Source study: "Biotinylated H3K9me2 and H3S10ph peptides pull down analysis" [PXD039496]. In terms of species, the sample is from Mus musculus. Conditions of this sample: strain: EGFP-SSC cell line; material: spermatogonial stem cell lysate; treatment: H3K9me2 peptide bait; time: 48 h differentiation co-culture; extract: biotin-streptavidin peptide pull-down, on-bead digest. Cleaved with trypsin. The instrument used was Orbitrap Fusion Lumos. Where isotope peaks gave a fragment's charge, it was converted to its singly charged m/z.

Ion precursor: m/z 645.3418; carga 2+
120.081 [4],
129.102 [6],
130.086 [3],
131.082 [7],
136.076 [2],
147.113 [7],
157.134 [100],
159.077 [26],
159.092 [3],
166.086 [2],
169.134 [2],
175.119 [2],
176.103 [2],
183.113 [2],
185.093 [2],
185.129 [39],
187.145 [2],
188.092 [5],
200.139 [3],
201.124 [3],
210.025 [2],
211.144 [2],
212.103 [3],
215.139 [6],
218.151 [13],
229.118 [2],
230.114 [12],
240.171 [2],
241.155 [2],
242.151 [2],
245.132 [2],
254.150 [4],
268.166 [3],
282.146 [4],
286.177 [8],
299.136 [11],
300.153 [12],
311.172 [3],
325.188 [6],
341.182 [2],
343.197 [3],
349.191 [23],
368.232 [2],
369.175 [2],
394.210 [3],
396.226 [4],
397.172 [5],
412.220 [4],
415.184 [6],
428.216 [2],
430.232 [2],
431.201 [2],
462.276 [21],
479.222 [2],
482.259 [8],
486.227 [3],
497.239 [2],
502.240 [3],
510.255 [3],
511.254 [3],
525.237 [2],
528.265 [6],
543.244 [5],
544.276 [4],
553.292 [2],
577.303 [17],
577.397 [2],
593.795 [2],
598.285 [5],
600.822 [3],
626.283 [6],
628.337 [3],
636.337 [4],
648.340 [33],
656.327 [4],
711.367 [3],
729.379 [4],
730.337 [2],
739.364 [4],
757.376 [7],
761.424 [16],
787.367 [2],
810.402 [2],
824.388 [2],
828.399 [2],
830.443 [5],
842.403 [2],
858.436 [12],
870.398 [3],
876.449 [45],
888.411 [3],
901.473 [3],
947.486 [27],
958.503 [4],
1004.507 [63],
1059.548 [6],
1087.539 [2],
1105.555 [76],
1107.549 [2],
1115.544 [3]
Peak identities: 157.134 (a2); 1105.555 (y11); 1004.507 (y10); 876.449 (y8); 185.129 (b2); 648.340 (y6); 947.486 (y9); 159.077 (TG internal); 349.191 (y3); 462.276 (y4); 577.303 (y5); 761.424 (y7); 218.151 (y2); 858.436 (y8-H2O); 230.114 (TGA internal); 286.177 (b3); 147.113 (y1); 131.082 (TG-CO internal); 129.102 (y1-H2O); 325.188 (b4-H2O); 215.139 (IT internal); 415.184 (S(fo)LAD internal); 636.337 (prec-H2O^2); 544.276 (y11-H2O^2); 396.226 (b5-H2O); 600.822 (y12-H2O^2); 130.086 (y1-NH3); 201.124 (y2-NH3); 212.103 (TGA-H2O internal); 511.254 (b6-H2O); 268.166 (b3-H2O); 200.139 (y2-H2O); 343.197 (b4); 245.132 (IM internal); 229.118 (S(fo)L internal); 1087.539 (y11-H2O); 187.145 (IT-CO internal); 810.402 (b9-H2O)
Putative IDs:
1) AITGAS(fo)LADIMAK (90%)
Mass error: -0.5 ppm; Share of listed intensity explained: 75%; Bond coverage: 11 of 12; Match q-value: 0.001; Organism: Mus musculus; Measured neutral mass: 1288.669 Da; Order not shown by the fragments: A1-I2